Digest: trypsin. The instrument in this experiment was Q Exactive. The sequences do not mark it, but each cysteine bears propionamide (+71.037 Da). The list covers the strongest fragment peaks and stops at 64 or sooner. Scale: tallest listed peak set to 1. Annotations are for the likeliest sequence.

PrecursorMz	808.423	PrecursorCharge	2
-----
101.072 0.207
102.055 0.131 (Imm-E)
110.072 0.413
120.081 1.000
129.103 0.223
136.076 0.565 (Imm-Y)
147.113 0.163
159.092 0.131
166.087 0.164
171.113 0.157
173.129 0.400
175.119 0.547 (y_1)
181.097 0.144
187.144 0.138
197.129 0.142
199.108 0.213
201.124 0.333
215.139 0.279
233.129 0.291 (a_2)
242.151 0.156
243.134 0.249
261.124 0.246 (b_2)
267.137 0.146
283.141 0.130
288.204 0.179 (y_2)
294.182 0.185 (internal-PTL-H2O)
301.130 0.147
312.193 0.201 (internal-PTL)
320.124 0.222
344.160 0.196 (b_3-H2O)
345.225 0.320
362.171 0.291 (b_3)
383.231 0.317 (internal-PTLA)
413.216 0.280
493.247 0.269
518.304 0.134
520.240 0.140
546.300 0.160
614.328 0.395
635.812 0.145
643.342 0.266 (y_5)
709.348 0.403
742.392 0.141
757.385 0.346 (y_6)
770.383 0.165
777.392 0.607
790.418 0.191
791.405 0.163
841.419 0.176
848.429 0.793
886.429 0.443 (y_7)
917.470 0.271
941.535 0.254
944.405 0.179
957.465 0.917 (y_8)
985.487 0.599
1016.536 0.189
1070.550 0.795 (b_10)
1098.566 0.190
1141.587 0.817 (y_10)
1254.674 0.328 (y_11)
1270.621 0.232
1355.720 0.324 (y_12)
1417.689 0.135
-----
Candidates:
1) YPTLALAENPEELR: 0.99
Calculated monoisotopic mass: 1614.8253 Da; Share of listed intensity explained: 39%; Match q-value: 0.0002; Precursor neutral mass: 1614.831 Da
Probably co-isolated: SLFGDLHAYGPDAVR [z=2] - b_2 = 201.12 | y_3 = 345.23 | b_5 = 520.24 | y_6 = 614.33 | b_7 = 770.38 | y_7 = 777.39 | b_8 = 841.42 | y_8 = 848.43 | y_9 = 985.49 | y_10 = 1098.57 | y_12 = 1270.62 | y_13 = 1417.69